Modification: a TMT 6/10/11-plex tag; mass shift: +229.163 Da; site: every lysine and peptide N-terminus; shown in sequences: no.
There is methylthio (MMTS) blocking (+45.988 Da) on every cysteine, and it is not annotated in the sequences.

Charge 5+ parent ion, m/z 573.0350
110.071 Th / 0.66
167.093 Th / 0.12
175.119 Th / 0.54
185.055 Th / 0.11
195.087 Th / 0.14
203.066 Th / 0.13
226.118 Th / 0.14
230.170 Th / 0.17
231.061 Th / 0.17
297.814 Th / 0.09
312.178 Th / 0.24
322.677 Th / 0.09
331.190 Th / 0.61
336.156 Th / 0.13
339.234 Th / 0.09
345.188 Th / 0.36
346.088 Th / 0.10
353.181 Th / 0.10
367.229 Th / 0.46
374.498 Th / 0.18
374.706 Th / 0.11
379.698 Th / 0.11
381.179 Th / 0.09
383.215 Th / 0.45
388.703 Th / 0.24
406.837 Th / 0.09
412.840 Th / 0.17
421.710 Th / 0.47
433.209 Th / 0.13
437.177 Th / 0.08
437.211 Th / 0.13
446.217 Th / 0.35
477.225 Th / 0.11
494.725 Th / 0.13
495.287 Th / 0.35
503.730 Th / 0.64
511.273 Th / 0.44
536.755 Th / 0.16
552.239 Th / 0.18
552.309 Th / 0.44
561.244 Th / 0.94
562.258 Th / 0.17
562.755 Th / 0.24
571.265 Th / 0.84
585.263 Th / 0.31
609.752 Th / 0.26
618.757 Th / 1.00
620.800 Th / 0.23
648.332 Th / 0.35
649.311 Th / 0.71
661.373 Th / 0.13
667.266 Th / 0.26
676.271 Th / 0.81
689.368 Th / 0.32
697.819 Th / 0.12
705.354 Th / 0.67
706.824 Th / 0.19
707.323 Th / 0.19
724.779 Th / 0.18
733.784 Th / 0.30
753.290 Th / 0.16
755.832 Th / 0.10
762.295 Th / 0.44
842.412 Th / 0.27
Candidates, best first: {"HQGHSDDDDDDGVS[+79.9663]TEHGHQAHR": "80%", "HQGHSDDDDDDGVST[+79.9663]EHGHQAHR": "15%"}
Too few site-determining ions to place the modification firmly.
Protein match: Histidine-rich calcium-binding protein (Hrc, Q9WVE4); Residues: 215-237; Taxon: Mus musculus; Neutral mass: 2860.139 Da
What each peak is for the first candidate:
618.757 → b9^2
561.244 → b8^2
571.265 → y10-H3PO4^2
676.271 → b10^2
649.311 → y12-H3PO4^2
705.354 → y6
110.071 → imm H
503.730 → b7^2
175.119 → y1
421.710 → y7^2
367.229 → b1
383.215 → y3
762.295 → b12^2
552.309 → b3
511.273 → y4
345.188 → b4^2
648.332 → y5
495.287 → b2
446.217 → b6^2
689.368 → b4
733.784 → b11^2
842.412 → y7
667.266 → b10-H2O^2
609.752 → b9-H2O^2
312.178 → y2
388.703 → b5^2
620.800 → y11-H3PO4^2
707.323 → y13-H3PO4^2+i
706.824 → y13-H3PO4^2
374.498 → b8^3
724.779 → b11-H2O^2
552.239 → b8-H2O^2
231.061 → internal DD
230.170 → intact tag
412.840 → b9^3
536.755 → y9^2
753.290 → b12-H2O^2
195.087 → internal GH
336.156 → b7^3
203.066 → internal SD
661.373 → a4
494.725 → b7-H2O^2
437.211 → b6-H2O^2
167.093 → internal GH-CO
379.698 → b5-H2O^2
185.055 → internal SD-H2O
477.225 → y8-H2O^2
353.181 → y6^2
346.088 → internal DDD
339.234 → a1
297.814 → b6^3

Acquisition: Species sampled: Mus musculus. Sample details: strain: C57BL/6J; material: quadriceps muscle; extract: TiO2 phosphopeptide enrichment (acetyl-lysine flow-through); sex: female; mixed groups: young, aged, aged + Corylin, pooled reference. Proteolysis: trypsin. Instrument used: Orbitrap Fusion Lumos.